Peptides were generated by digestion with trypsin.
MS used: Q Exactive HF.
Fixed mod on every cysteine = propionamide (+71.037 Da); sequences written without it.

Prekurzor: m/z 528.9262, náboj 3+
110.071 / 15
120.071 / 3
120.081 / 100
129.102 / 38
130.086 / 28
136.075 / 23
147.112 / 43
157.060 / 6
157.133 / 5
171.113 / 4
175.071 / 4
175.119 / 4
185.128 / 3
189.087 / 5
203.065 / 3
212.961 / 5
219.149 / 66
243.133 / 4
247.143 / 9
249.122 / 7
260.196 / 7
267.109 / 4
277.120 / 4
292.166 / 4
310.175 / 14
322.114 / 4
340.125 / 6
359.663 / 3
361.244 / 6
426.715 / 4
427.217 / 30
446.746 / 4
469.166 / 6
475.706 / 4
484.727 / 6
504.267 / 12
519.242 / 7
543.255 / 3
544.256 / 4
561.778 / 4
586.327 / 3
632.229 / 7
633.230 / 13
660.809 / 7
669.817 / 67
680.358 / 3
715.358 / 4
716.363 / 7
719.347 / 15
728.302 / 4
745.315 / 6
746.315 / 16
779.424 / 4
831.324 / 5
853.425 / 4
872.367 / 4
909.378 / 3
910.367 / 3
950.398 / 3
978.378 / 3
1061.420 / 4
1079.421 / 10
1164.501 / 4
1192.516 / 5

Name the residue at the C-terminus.
The residue is lysine (K).

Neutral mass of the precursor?
Multiplying (m/z − 1.00728) by 3 gives a neutral mass of 1583.757 Da.

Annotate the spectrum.
147.112: y1 +K; 260.196: y2 +L; 361.244: y3 +T; 504.267: y8^2+; 561.778: y9^2+ +D; 669.817: y11^2+ +SE; 719.347: y12^2+ +V; 247.143: b2 +FV; 129.102: y1-H2O; 130.086: y1-NH3; 660.809: y11-H2O^2+; 219.149: a2; 249.122: internal FT; 120.081: Imm-F

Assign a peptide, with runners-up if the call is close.
  FVSEDDRNNFTLK, 99%

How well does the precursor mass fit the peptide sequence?
Against the calculated m/z of 528.9266, the error is -0.8 ppm.

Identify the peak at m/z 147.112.
For m/z 147.112, the assignment is y1: the last residue (K), charge 1+.

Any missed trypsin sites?
1; cleavage was missed after R7.

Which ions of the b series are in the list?
b2.